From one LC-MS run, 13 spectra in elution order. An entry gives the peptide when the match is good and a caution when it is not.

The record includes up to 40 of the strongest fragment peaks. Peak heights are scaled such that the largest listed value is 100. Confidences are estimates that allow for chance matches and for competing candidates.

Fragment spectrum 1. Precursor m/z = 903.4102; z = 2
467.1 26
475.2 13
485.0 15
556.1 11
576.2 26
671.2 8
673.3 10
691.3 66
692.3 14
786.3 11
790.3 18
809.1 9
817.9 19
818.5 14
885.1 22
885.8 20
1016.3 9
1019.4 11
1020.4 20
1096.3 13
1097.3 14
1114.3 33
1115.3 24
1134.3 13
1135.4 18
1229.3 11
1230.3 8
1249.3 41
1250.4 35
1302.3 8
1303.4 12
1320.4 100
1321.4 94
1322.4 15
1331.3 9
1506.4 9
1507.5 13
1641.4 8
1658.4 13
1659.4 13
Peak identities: 475.2 (y4) | 576.2 (y5 +T) | 691.3 (y6 +D) | 790.3 (y7 +V) | 1019.4 (y9 +ND) | 1134.3 (y10 +D) | 1249.3 (y11 +D) | 1320.4 (y12 +A) | 1506.4 (y14 +SV) | 817.9 (y15^2+ +Q) | 485.0 (b5) | 556.1 (b6 +A) | 671.2 (b7 +D) | 786.3 (b8 +D) | 1114.3 (b11 +NDV) | 1229.3 (b12 +D) | 1658.4 (b16) | 673.3 (y6-H2O) | 1303.4 (y12-NH3) | 467.1 (b5-H2O) | 1096.3 (b11-H2O) | 1097.3 (b11-NH3) | 1641.4 (b16-NH3) | 692.3 (y6 isotope) | 1115.3 (b11 isotope) | 1230.3 (b12 isotope) | 1250.4 (y11 isotope) | 1321.4 (y12 isotope) | 1659.4 (b16 isotope)
Peptide matches:
#1 AVQSVADDNDVDTDNVK selected as M+1 (60%)
#2 AVQSVADDN(+0.98)DVDTDNVK (30%)
A deamidated peptide is hard to tell from a heavier isotope of the unmodified one.
From protein: Thermosome subunit alpha (thsA, Q9HN70); Protein positions: 182-198; Taxon: Halobacterium salinarum; Neutral mass: 1804.806 Da (M+1 peak)

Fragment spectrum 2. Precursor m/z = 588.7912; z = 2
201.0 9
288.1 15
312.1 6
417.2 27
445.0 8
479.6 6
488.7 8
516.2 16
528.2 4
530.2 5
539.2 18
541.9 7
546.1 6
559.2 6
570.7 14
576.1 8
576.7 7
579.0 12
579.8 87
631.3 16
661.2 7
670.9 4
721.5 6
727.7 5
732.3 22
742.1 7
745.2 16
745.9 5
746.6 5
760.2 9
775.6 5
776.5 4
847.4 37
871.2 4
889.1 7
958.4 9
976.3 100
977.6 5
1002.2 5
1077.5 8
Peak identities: 288.1 (y2 +LR) | 417.2 (y3 +E) | 516.2 (y4 +V) | 631.3 (y5 +D) | 732.3 (y6 +T) | 847.4 (y7 +D) | 976.3 (y8 +E) | 488.7 (y8^2+) | 1077.5 (y9 +T) | 539.2 (y9^2+) | 201.0 (b2 +VT) | 445.0 (b4 +ED) | 546.1 (b5 +T) | 661.2 (b6 +D) | 760.2 (b7 +V) | 889.1 (b8 +E) | 1002.2 (b9 +L) | 958.4 (y8-H2O) | 312.1 (b3-H2O) | 528.2 (b5-H2O) | 742.1 (b7-H2O) | 871.2 (b8-H2O) | 579.8 (precursor-H2O^2+)
Peptide matches:
#1 VTEDTDVELR (99%)
Elemental formula: C48H81N13O21; Precursor mass error: +0.7 ppm; Share of listed intensity explained: 78%; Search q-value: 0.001; From protein: Protein CdcH (cdcH, Q9HPF0); Protein positions: 163-172; Taxon: Halobacterium salinarum; Neutral mass: 1175.568 Da; Residues whose order the peaks leave open: none

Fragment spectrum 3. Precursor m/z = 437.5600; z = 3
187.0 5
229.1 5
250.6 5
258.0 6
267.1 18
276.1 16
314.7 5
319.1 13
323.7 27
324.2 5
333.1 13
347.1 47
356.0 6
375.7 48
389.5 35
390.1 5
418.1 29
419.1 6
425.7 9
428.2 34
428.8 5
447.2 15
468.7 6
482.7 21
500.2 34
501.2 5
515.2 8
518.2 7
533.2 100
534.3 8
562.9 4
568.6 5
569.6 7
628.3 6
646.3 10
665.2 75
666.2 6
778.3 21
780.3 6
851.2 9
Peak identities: 276.1 (y2 +TR) | 347.1 (y3 +A) | 418.1 (y4 +A) | 533.2 (y5 +D) | 267.1 (y5^2+) | 646.3 (y6 +I) | 323.7 (y6^2+) | 229.1 (b2 +LD) | 665.2 (b6) | 333.1 (b6^2+) | 778.3 (b7 +I) | 389.5 (b7^2+) | 447.2 (b8^2+ +D) | 482.7 (b9^2+ +A) | 518.2 (b10^2+ +A) | 568.6 (b11^2+ +T) | 258.0 (y2-H2O) | 515.2 (y5-H2O) | 628.3 (y6-H2O) | 314.7 (y6-H2O^2+) | 419.1 (y4 isotope) | 534.3 (y5 isotope) | 666.2 (b6 isotope)
Peptide matches:
#1 LDHDAIIDAATR (99%)
Elemental formula: C55H91N17O20; Precursor mass error: -3.4 ppm; Share of listed intensity explained: 70%; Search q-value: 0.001; From protein: Biotin carboxylase (acc, Q9HPP8); Protein positions: 61-72; Taxon: Halobacterium salinarum; Neutral mass: 1309.658 Da; Residues whose order the peaks leave open: L1-D2, H3-I6

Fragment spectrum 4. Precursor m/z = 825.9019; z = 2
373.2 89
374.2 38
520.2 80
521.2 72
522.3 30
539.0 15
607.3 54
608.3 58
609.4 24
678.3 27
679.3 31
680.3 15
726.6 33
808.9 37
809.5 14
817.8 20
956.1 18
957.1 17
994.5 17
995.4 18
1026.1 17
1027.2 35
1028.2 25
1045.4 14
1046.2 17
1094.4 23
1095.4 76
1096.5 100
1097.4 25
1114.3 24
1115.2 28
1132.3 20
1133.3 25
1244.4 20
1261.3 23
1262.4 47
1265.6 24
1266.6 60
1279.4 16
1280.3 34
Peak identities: 373.2 (y3 +PTR) | 520.2 (y4 +F) | 607.3 (y5 +S) | 678.3 (y6 +A) | 1094.4 (y10)
Peptide matches:
#1 EASVGITDEAASFPTR (85%)
Elemental formula: C70H111N19O27; Precursor mass error: -0.3 ppm; Share of listed intensity explained: 20%; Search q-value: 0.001; From protein: Aldehyde dehydrogenase (aldY1, Q9HMJ6); Protein positions: 111-126; Taxon: Halobacterium salinarum; Neutral mass: 1649.789 Da; Residues whose order the peaks leave open: E1-I6, T7-A10, P14-R16

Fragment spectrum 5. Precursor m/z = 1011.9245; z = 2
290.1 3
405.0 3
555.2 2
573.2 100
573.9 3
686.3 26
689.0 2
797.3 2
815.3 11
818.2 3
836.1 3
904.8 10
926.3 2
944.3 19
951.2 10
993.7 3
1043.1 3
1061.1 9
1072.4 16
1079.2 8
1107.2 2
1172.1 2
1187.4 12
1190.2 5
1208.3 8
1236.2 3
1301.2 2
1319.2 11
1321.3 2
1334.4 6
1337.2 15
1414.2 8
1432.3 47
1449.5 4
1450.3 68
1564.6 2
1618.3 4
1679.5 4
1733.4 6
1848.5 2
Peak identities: 290.1 (y2 +DR) | 405.0 (y3 +D) | 573.2 (y5 +PA) | 686.3 (y6 +L) | 815.3 (y7 +E) | 944.3 (y8 +E) | 1072.4 (y10 +GA) | 1187.4 (y11 +D) | 1334.4 (y12 +F) | 1449.5 (y13 +D) | 1564.6 (y14 +D) | 1679.5 (y15 +D) | 904.8 (y16^2+ +E) | 573.9 (b5) | 689.0 (b6 +D) | 836.1 (b7 +F) | 951.2 (b8 +D) | 1079.2 (b10 +GA) | 1208.3 (b11 +E) | 1337.2 (b12 +E) | 1450.3 (b13 +L) | 1618.3 (b15 +PA) | 1733.4 (b16 +D) | 1848.5 (b17 +D) | 797.3 (y7-H2O) | 926.3 (y8-H2O) | 818.2 (b7-H2O) | 1061.1 (b10-H2O) | 1190.2 (b11-H2O) | 1319.2 (b12-H2O) | 1432.3 (b13-H2O)
Peptide matches:
#1 TIEDDDFDGAEELPADDR (99%)
Elemental formula: C83H123N21O38; Precursor mass error: +0.3 ppm; Share of listed intensity explained: 94%; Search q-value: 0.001; From protein: ABC transporter, ATP-binding protein (yurY, Q9HRV7); Protein positions: 68-85; Taxon: Halobacterium salinarum; Neutral mass: 2021.834 Da; Residues whose order the peaks leave open: T1-I2, G9-A10, P14-A15

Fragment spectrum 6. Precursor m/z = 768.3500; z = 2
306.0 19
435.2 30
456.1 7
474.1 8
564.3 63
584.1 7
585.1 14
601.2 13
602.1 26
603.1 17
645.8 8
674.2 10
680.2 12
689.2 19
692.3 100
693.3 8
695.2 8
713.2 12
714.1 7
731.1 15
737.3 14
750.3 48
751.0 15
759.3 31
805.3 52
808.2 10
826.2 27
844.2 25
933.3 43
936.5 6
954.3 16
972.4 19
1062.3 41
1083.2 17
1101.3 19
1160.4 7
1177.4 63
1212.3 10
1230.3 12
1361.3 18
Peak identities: 306.0 (y2 +MR) | 435.2 (y3 +E) | 564.3 (y4 +E) | 692.3 (y5 +Q) | 805.3 (y6 +I) | 933.3 (y7 +Q) | 1062.3 (y8 +E) | 1177.4 (y9 +D) | 645.8 (y10^2+ +I) | 689.2 (y11^2+ +S) | 474.1 (b5) | 731.1 (b7 +EQ) | 844.2 (b8 +I) | 972.4 (b9 +Q) | 1101.3 (b10 +E) | 1230.3 (b11 +E) | 1361.3 (b12 +M) | 674.2 (y5-H2O) | 1160.4 (y9-NH3) | 680.2 (y11-H2O^2+) | 456.1 (b5-H2O) | 585.1 (b6-H2O) | 713.2 (b7-H2O) | 826.2 (b8-H2O) | 954.3 (b9-H2O) | 1083.2 (b10-H2O) | 1212.3 (b11-H2O) | 759.3 (precursor-H2O^2+) | 693.3 (y5 isotope)
Peptide matches:
#1 GTSIDEQIQEEMR (90%)
Elemental formula: C61H102N18O26S; Precursor mass error: -5.1 ppm; Share of listed intensity explained: 81%; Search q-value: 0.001; From protein: Cell division protein FtsZ 1 (ftsZ1, Q9HS71); Protein positions: 334-346; Taxon: Halobacterium salinarum; Neutral mass: 1534.685 Da; Residues whose order the peaks leave open: G1-T2

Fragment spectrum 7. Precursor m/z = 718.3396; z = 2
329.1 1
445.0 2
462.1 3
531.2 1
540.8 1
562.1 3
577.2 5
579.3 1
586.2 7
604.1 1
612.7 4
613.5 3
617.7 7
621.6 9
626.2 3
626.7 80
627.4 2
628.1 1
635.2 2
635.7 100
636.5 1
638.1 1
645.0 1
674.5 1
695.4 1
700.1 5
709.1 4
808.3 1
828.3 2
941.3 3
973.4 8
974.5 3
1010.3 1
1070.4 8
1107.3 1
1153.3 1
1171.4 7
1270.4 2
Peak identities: 626.2 (b6) | 828.3 (b8 +SD) | 941.3 (b9 +L) | 1070.4 (b10 +E) | 1171.4 (b11 +T) | 586.2 (b11^2+) | 635.7 (b12^2+ +V) | 577.2 (b11-H2O^2+) | 626.7 (b12-H2O^2+) | 709.1 (precursor-H2O^2+)
Peptide matches:
#1 GDRPAESDLETVF (99%)
Elemental formula: C61H94N16O24; Precursor mass error: +1.4 ppm; Share of listed intensity explained: 76%; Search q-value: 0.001; From protein: Ribosome maturation protein Sdo1 (sdo1, Q9HQ87); Protein positions: 56-68; Taxon: Halobacterium salinarum; Neutral mass: 1434.665 Da; Residues whose order the peaks leave open: G1-E6, S7-D8

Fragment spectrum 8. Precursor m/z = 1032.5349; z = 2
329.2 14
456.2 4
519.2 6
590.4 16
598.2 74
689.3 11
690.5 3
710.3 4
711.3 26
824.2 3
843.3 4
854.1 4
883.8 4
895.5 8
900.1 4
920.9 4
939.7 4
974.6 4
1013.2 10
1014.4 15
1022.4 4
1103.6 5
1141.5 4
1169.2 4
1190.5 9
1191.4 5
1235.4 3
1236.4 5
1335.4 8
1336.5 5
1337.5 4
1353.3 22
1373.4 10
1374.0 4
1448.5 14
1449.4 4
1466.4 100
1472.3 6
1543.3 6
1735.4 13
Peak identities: 329.2 (y3 +PGR) | 598.2 (y6 +PGD) | 711.3 (y7 +L) | 895.5 (y9 +AL) | 1353.3 (b13) | 1466.4 (b14 +L) | 710.3 (y14-H2O^2+) | 1335.4 (b13-H2O) | 1448.5 (b14-H2O) | 1141.5 (a11) | 1449.4 (b14-H2O isotope)
Peptide matches:
#1 LLVEDGDVNDVALLPGDPGR (90%)
Elemental formula: C89H146N24O32; Precursor mass error: +0.8 ppm; Share of listed intensity explained: 61%; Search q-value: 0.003; From protein: Uridine phosphorylase (udp1, Q9HP14); Protein positions: 7-26; Taxon: Halobacterium salinarum; Neutral mass: 2063.055 Da; Residues whose order the peaks leave open: L1-V11, A12-L13, P15-D17, P18-R20

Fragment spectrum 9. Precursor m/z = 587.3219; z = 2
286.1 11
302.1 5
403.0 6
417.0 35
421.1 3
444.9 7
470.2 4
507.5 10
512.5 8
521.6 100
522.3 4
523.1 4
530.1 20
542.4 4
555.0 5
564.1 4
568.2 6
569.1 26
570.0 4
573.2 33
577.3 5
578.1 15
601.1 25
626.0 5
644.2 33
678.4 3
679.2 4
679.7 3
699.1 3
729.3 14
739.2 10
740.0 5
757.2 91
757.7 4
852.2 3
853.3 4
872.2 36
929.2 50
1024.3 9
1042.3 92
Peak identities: 302.1 (y3 +GLL) | 417.0 (y4 +D) | 530.1 (y5 +L) | 601.1 (y6 +A) | 729.3 (y7 +Q) | 444.9 (b4) | 573.2 (b5 +Q) | 644.2 (b6 +A) | 757.2 (b7 +L) | 872.2 (b8 +D) | 929.2 (b9 +G) | 1042.3 (b10 +L) | 555.0 (b5-H2O) | 626.0 (b6-H2O) | 739.2 (b7-H2O) | 1024.3 (b10-H2O) | 578.1 (precursor-H2O^2+)
Peptide matches:
#1 LTTEQALDGLL (99%)
Elemental formula: C51H88N12O19; Precursor mass error: +0.3 ppm; Share of listed intensity explained: 68%; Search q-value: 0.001; From protein: HEAT repeat-containing taxis protein OE_2401F (OE_2401F, B0R4J2); Protein positions: 184-194; Taxon: Halobacterium salinarum; Neutral mass: 1172.629 Da; Residues whose order the peaks leave open: L1-E4

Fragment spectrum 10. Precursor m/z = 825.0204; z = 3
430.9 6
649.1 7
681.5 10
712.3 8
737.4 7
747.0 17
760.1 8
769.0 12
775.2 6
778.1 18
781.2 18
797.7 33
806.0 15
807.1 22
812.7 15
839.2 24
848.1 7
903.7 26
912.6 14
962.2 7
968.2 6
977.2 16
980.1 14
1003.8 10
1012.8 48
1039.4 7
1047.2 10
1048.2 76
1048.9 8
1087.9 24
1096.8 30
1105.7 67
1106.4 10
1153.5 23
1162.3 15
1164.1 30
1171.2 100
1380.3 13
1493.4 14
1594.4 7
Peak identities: 649.1 (y6) | 778.1 (y7 +E) | 980.1 (y9 +TT) | 1164.1 (b10) | 1380.3 (b12 +SE) | 1493.4 (b13 +L) | 747.0 (b13^2+) | 1594.4 (b14 +T) | 797.7 (b14^2+) | 848.1 (b15^2+ +T) | 912.6 (b16^2+ +E) | 977.2 (b17^2+ +E) | 1012.8 (b18^2+ +A) | 1048.2 (b19^2+ +A) | 1105.7 (b20^2+ +D) | 1171.2 (b21^2+ +M) | 430.9 (y4-H2O) | 760.1 (y7-H2O) | 962.2 (y9-H2O) | 681.5 (b12-H2O^2+) | 839.2 (b15-H2O^2+) | 903.7 (b16-H2O^2+) | 968.2 (b17-H2O^2+) | 1003.8 (b18-H2O^2+) | 1039.4 (b19-H2O^2+) | 1096.8 (b20-H2O^2+) | 1162.3 (b21-H2O^2+)
Peptide matches:
#1 NFGTEDEEELSELTTEEAADML (90%)
Elemental formula: C102H157N23O46S; Precursor mass error: +0.8 ppm; Share of listed intensity explained: 78%; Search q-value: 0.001; From protein: Carbamate kinase (arcC, Q48295); Protein positions: 233-254; Taxon: Halobacterium salinarum; Neutral mass: 2472.039 Da; Residues whose order the peaks leave open: N1-L10, S11-E12

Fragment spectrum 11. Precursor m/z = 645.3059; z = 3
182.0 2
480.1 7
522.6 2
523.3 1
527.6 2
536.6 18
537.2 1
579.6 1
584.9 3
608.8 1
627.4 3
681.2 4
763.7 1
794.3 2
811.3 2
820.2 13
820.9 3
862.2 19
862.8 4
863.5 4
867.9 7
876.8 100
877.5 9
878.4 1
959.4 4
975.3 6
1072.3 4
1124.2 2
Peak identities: 182.0 (y1 +Y) | 862.2 (y7) | 975.3 (y8 +L) | 959.4 (b8) | 480.1 (b8^2+) | 1072.3 (b9 +L) | 536.6 (b9^2+) | 820.2 (b14^2+) | 876.8 (b15^2+ +L) | 867.9 (b15-H2O^2+)
Peptide matches:
#1 EHDSFEDVLPELDILY (90%)
Elemental formula: C88H128N18O31; Precursor mass error: -1.8 ppm; Share of listed intensity explained: 80%; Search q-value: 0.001; From protein: Aspartate carbamoyltransferase catalytic subunit (pyrB, Q9HHN4); Protein positions: 207-222; Taxon: Halobacterium salinarum; Neutral mass: 1932.896 Da; Residues whose order the peaks leave open: E1-V8, P10-I14

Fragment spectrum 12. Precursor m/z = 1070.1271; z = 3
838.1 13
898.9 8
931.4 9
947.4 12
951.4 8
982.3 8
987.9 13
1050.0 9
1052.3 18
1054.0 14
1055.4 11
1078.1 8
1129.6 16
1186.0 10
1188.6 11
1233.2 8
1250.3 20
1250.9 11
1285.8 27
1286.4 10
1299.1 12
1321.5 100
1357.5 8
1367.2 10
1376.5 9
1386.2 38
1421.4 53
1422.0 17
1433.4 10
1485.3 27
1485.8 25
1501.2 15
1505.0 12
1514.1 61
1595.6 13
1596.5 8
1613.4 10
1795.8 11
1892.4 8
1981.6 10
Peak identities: 838.1 (y8) | 951.4 (y9 +L) | 1595.6 (b16) | 1795.8 (b18 +AE) | 1981.6 (b20 +GE) | 1129.6 (b22^2+ +YI) | 1186.0 (b23^2+ +L) | 1250.9 (b24^2+ +E) | 1286.4 (b25^2+ +A) | 1321.5 (b26^2+ +A) | 1386.2 (b27^2+ +E) | 1421.4 (b28^2+ +A) | 1485.8 (b29^2+ +Q) | 1514.1 (b30^2+ +G) | 982.3 (b20-H2O^2+) | 1596.5 (b16 isotope)
Peptide matches:
#1 AADAGLDGEDYGTMEVAEGEYILEAAEAQGY (60%)
Neutral mass: 3207.359 Da

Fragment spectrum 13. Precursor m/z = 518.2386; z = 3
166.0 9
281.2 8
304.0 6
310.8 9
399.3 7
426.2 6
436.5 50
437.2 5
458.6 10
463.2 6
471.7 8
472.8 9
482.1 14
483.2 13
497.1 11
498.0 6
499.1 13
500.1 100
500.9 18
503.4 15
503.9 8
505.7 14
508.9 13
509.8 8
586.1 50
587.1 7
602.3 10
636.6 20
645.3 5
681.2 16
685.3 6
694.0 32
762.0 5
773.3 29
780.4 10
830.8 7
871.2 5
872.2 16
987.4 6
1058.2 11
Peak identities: 166.0 (y1 +F) | 281.2 (y2 +D) | 681.2 (y6) | 780.4 (y7 +V) | 773.3 (b7) | 872.2 (b8 +V) | 436.5 (b8^2+) | 987.4 (b9 +D) | 1058.2 (b10 +A) | 586.1 (b11^2+ +I) | 636.6 (b12^2+ +T) | 694.0 (b13^2+ +D) | 685.3 (b13-H2O^2+)
Peptide matches:
#1 QDDVSDLVDAITDF (99%)
Elemental formula: C66H101N15O28; Precursor mass error: -0.0 ppm; Share of listed intensity explained: 44%; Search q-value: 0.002; From protein: Gas vesicle protein C1 (gvpC1, P24574); Protein positions: 39-52; Taxon: Halobacterium salinarum; Neutral mass: 1551.694 Da; Residues whose order the peaks leave open: Q1-L7

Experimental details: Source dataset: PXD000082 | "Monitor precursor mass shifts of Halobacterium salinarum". Organisms in this study: Halobacterium salinarum and Homo sapiens. Sample details: strain: NRC-1; material: gas vesicle-depleted cell lysate; medium: complex Halobacterium medium with trace metals (CM+). Digestion of the proteins employed trypsin. Instrument = LTQ Orbitrap; fragmentation = CID. Fragment m/z values are accurate only to about 0.5.